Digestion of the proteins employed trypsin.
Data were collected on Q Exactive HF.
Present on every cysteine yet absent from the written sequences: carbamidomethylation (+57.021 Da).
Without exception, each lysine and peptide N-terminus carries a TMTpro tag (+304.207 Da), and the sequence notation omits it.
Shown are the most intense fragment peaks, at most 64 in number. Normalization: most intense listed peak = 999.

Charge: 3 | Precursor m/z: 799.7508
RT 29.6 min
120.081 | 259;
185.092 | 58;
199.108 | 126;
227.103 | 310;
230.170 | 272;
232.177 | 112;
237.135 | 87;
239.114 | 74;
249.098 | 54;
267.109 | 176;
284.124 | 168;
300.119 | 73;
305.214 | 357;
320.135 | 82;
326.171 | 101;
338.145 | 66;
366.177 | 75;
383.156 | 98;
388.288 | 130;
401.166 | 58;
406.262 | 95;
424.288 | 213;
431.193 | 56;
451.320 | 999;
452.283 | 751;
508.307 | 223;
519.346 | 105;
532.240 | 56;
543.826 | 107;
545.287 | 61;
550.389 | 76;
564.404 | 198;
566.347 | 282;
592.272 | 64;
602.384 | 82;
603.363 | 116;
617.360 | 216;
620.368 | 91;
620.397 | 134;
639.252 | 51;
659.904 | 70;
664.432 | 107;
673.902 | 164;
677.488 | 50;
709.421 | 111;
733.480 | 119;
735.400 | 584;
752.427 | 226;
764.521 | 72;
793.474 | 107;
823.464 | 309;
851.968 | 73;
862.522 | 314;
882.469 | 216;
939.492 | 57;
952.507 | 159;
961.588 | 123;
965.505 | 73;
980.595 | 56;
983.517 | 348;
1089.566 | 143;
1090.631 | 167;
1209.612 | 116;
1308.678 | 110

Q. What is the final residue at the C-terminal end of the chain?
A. Lysine (K)

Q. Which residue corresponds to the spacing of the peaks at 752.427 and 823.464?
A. The two peaks differ by 71.037; this matches alanine (A), residue mass 71.037.

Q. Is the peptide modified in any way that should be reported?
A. No modification to report.

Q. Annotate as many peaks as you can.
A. 451.320 = y1 +K | 566.347 = y2 +D | 752.427 = y3 +W | 823.464 = y4 +A | 952.507 = y5 +E | 1089.566 = y6 +H | 545.287 = y6^2 | 452.283 = b1 +F | 620.368 = b3 +PA | 735.400 = b4 +D | 882.469 = b5 +F | 983.517 = b6 +T | 1209.612 = b8 +PE | 1308.678 = b9 +V | 965.505 = b6-18 | 424.288 = a1 | 199.108 = internal TP | 227.103 = internal PE | 237.135 = internal VH | 239.114 = internal HE-28 | 249.098 = internal HE-18 | 267.109 = internal HE | 284.124 = internal PAD | 320.135 = internal HEA-18 | 326.171 = internal PEV | 338.145 = internal HEA | 366.177 = internal EVH | 431.193 = internal PADF | 532.240 = internal PADFT | 592.272 = internal PEVHE | 120.081 = imm F | 305.214 = tag ion

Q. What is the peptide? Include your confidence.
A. FPADFTPEVHEAWDK 0.99
Probable co-eluting peptide: TITLEVEPSDTIENVK (3+), giving 519.346 = b2 | 550.389 = y2 | 620.397 = b3 | 664.432 = y3 | 733.480 = b4 | 793.474 = y4 | 862.522 = b5 | 961.588 = b6 | 1090.631 = b7